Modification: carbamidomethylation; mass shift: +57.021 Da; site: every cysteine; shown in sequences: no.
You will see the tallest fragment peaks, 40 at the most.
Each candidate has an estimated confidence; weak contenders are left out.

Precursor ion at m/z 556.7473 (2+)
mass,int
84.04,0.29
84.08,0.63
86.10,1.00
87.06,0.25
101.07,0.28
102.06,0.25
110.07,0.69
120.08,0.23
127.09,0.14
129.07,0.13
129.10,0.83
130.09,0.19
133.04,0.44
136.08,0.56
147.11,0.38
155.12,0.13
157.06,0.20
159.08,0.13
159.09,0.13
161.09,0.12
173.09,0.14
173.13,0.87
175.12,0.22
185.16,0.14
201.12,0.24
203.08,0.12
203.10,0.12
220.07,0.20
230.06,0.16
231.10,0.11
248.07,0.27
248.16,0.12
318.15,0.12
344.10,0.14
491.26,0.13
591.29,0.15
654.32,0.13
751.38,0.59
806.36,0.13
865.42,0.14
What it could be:
1. CSNPYGWTK - very high, 99%
PTMs: only the fixed ones
Share of listed intensity explained: 48%
Bonds covered: 6 of 8
Observed mass: 1111.480 Da
Order taken from the database: C1-S2, G6-W7
Fragment ions: y(1) = 147.11; y(2) = 248.16; y(4) = 491.26; y(5) = 654.32; y(6) = 751.38; y(7) = 865.42; b(2) = 248.07; y(1)-H2O = 129.10; y(1)-NH3 = 130.09; b(2)-H2O = 230.06; b(3)-H2O = 344.10; a(1) = 133.04; a(2) = 220.07; int(PYG) = 318.15; immonium K-NH3 = 84.08; immonium N = 87.06; immonium Y = 136.08; immonium W = 159.09

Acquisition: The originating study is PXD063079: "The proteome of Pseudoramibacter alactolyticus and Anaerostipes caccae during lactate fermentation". Species in the dataset: Anaerostipes caccae and Pseudoramibacter alactolyticus. Sample conditions: material: cells; time: mid-exponential phase. Peptides were generated by digestion with trypsin. MS instrument: Q Exactive | fragmentation: HCD.